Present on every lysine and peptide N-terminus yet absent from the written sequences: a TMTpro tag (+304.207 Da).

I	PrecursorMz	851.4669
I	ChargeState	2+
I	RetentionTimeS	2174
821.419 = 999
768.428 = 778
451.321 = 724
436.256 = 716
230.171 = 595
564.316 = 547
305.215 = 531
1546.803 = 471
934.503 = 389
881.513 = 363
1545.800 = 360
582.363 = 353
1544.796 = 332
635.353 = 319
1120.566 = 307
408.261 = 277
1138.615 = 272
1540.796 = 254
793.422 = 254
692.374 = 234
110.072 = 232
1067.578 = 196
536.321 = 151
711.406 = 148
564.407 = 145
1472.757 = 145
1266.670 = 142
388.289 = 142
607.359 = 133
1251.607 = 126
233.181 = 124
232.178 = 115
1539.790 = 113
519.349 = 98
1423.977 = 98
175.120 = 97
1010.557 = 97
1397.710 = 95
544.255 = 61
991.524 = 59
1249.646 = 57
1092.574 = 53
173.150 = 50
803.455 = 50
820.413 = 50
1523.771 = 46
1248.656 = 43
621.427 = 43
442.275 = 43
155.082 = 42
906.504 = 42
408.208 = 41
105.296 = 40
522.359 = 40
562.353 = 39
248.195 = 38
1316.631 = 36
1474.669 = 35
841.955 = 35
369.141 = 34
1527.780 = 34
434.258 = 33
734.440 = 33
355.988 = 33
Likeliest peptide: MQAGEIGEMK [confident]
Chemical formula: C60[13C]14H126N14[15N]4O22S2 | Theoretical neutral mass: 1700.9087 Da | Precursor error: +6.2 ppm | Matched intensity: 66% | Cleavages seen: 9 of 9 | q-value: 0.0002 | Precursor neutral mass: 1700.919 Da
Peaks accounted for:
305.22: tag ion
408.26: a1
436.26: b1
451.32: y1
536.32: a2
564.32: b2
582.36: y2
607.36: a3
635.35: b3
692.37: b4
711.41: y3
768.43: y4
793.42: a5
821.42: b5
881.51: y5
906.50: a6
934.50: b6
991.52: b7
1010.56: y6
1067.58: y7
1092.57: a8
1120.57: b8
1138.62: y8
1248.66: y9-H2O
1249.65: y9-NH3
1251.61: b9
1266.67: y9

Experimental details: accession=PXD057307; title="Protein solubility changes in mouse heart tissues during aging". The sample was obtained from Mus musculus. Sample conditions: material: heart tissue; fraction: 31. Proteins were proteolysed with trypsin. These are HCD spectra acquired on Q Exactive HF.